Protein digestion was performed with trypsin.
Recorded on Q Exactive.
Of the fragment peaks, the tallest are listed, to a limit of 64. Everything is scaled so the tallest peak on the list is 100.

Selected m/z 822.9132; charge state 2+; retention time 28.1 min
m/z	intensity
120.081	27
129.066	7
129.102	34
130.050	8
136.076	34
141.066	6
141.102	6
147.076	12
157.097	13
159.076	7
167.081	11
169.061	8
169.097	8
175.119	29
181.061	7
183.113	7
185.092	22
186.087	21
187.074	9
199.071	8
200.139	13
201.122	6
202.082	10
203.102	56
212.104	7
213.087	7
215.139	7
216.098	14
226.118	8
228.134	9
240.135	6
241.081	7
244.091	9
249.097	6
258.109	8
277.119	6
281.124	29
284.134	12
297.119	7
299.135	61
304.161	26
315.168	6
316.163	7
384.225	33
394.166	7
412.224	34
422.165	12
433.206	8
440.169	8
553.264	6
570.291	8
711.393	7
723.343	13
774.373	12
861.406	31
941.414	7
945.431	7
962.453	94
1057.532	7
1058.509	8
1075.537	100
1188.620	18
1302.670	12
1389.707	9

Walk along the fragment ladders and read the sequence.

The precursor at m/z 822.9132 with charge 2+ has a neutral mass of 1643.812 Da.

y ladder as read from the C-terminus, with water plus a proton (19.018) as the base:
y1 175.119: +156.101 = R
y2 304.161: +129.042 = E
y3 433.206: +129.045 = E
y? 774.373: +341.167 = an unread stretch
y? 861.406: +87.033 = S
y? 962.453: +101.047 = T
y? 1075.537: +113.084 = L/I
y? 1188.620: +113.083 = L/I
y? 1302.670: +114.050 = N
y? 1389.707: +87.037 = S
From the final y ion to the whole peptide (MH+): 255.11 = an unread stretch

b ladder (N-terminus first), start = proton (1.007):
b2 159.076: +158.069 = a gap that could be A + S, or G + T
b? 570.291: +411.215 = an unread stretch

The complement of y 1389.707 lies 97.04 from b 159.076: P

The steps fix [gap 158.069]PSNLLTS[gap 341.167]EER, where a mass stands for residues that they leave open. Any L could be I.

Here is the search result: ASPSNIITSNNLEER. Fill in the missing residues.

Gap 158.069 -> AS (158.069)
Gap 341.167 -> NNL (341.170)
The whole peptide comes to 1643.811 Da, against 1643.812 measured.

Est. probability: 0.99
Peak annotations: 141.07 -> b2-H2O, 159.08 -> b2, 175.12 -> y1, 228.13 -> a3, 281.12 -> int(PSN-H2O), 299.14 -> int(PSN), 304.16 -> y2, 315.17 -> int(SNI), 433.21 -> y3, 553.26 -> b6-NH3, 570.29 -> b6, 774.37 -> y6, 861.41 -> y7, 945.43 -> y8-NH3, 962.45 -> y8, 1057.53 -> y9-H2O, 1058.51 -> y9-NH3, 1075.54 -> y9, 1188.62 -> y10, 1302.67 -> y11, 1389.71 -> y12